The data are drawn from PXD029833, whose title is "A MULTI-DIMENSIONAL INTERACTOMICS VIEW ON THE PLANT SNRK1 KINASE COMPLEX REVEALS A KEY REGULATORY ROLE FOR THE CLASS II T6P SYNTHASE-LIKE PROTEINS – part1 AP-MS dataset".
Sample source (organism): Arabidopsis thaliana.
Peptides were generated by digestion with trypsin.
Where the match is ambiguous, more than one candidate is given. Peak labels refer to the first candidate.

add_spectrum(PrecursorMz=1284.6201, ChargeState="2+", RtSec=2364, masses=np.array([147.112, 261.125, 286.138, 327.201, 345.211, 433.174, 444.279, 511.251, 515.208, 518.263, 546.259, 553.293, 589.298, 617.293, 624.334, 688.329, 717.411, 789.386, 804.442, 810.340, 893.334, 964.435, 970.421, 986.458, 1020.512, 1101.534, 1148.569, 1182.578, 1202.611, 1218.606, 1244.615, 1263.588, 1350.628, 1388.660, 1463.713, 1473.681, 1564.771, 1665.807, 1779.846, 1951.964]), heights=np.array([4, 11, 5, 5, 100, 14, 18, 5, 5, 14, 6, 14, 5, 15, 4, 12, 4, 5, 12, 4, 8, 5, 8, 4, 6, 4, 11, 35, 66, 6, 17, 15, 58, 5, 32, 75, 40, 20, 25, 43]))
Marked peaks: y1 at 147.11, b2 at 261.13, internal-LDG at 286.14, y3-H2O at 327.20, y3 at 345.21, b4 at 433.17, y4 at 444.28, a5 at 518.26, b5 at 546.26, b6-CH4SO at 553.29, a6 at 589.30, b6 at 617.29, b7-CH4SO at 624.33, b7 at 688.33, y7 at 717.41, y8 at 804.44, b10-H2O at 986.46, y10 at 1020.51, y11 at 1148.57, b12 at 1218.61, y12 at 1263.59, y13 at 1350.63, y14 at 1463.71, y15 at 1564.77, y16 at 1665.81, y17 at 1779.85
Potential peptides:
1) M(ox)LDGLAATNTTISDQTDSTATVPTK | confident, 99%
Modifications: oxidation on M1
Elemental formula: C105H178N28O44S
Calculated mass: 2567.2272 Da
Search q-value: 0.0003
Protein: Alpha,alpha-trehalose-phosphate synthase [UDP-forming] 5 (TPS5, O23617)
Position in protein: 835-859
Protein's organism: Arabidopsis thaliana
Precursor neutral mass: 2567.226 Da
Order not fixed by the main ion series: M1-L2, D3-G4, T16-D17, T19-T21, P23-T24